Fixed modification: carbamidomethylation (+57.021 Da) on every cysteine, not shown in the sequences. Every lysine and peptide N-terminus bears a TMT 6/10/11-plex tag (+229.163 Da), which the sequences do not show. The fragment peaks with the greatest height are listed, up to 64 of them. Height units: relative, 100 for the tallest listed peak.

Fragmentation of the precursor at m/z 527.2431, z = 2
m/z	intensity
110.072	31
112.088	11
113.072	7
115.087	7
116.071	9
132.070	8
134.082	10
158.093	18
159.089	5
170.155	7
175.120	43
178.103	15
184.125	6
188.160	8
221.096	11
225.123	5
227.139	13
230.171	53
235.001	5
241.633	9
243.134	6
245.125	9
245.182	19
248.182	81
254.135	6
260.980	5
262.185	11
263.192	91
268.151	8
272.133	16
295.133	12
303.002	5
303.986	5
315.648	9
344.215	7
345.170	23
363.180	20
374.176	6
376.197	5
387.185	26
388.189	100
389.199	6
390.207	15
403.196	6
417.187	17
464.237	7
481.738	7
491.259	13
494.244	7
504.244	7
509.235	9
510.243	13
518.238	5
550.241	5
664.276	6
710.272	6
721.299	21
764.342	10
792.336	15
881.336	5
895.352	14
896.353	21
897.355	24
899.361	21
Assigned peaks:
230.17 intact tag
175.12 y1
721.30 b4
158.09 y1-NH3
390.21 y4
792.34 b5
112.09 imm R-NH3
764.34 a5
245.13 y2-NH3
344.22 b1
504.24 b2
710.27 y6
664.28 b3
518.24 p-H2O++
550.24 y5
Ranked matches:
* NCCGASR (0.99)
Formula: C36[13C]4H69N14[15N]O14S2
Mass error: +2.1 ppm
Intensity explained: 23%
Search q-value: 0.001
From protein: Phospholipid scramblase 1 (Plscr1, Q9JJ00)
Residues: 161-167
Taxon: Mus musculus
Neutral mass: 1052.472 Da
Order taken from the database: none

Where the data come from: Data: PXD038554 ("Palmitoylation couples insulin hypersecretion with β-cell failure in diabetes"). Organism(s): Mus musculus. Conditions of this sample: material: pancreatic islets; extract: acyl-RAC palmitoylated protein enrichment. Proteolytic enzyme: trypsin. Instrument used: Q Exactive HF.